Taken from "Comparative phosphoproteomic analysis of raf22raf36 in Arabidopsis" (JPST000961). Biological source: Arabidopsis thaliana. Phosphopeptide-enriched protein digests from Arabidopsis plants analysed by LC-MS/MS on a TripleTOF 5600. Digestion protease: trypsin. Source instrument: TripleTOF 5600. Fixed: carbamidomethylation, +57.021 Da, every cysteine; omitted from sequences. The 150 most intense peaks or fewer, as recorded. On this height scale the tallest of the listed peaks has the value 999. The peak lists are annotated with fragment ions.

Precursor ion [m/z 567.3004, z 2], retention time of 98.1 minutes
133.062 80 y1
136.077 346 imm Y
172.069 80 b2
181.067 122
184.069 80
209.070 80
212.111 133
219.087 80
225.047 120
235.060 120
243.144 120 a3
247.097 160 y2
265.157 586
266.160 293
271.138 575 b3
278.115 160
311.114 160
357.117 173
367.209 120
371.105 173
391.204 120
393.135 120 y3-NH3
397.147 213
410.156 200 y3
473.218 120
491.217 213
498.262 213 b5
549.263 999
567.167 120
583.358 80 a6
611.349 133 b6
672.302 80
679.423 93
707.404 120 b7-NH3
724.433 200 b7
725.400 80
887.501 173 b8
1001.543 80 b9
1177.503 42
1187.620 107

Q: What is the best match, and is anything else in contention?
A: NGVVQLIYNN (prob. 0.99)